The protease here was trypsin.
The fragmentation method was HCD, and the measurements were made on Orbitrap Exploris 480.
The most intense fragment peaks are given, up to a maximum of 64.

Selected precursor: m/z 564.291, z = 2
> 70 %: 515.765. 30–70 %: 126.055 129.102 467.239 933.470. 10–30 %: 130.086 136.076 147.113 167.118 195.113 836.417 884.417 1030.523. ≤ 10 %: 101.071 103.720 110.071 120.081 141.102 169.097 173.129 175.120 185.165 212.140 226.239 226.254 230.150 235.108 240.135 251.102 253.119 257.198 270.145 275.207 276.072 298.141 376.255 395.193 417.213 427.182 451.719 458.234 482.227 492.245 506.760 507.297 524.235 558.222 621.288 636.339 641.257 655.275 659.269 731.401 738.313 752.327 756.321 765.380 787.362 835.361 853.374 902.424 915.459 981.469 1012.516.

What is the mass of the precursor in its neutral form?
A neutral mass of 1126.567 Da follows from (m/z − 1.00728) × 2.

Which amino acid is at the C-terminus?
Lysine (K)

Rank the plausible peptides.
1. PPPAEEMTKK (high)

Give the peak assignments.
129.102 [y1-18]; 130.086 [y1-17]; 141.102 [int PA-28]; 147.113 [y1]; 167.118 [a2]; 169.097 [int PA]; 195.113 [b2]; 212.140 [int TK-18]; 230.150 [int TK]; 257.198 [y2-18]; 275.207 [y2]; 298.141 [int PAE]; 376.255 [y3]; 395.193 [int PPAE]; 427.182 [int PAEE]; 458.234 [y8-18^2+]; 467.239 [y8^2+]; 492.245 [b5]; 506.760 [y9-18^2+]; 507.297 [y4]; 515.765 [y9^2+]; 524.235 [int PPAEE]; 558.222 [int PAEEM]; 621.288 [b6]; 636.339 [y5]; 655.275 [int PPAEEM]; 659.269 [int PAEEMT]; 752.327 [b7]; 765.380 [y6]; 835.361 [b8-18]; 836.417 [y7]; 853.374 [b8]; 915.459 [y8-18]; 933.470 [y8]; 981.469 [b9]; 1012.516 [y9-18]; 1030.523 [y9]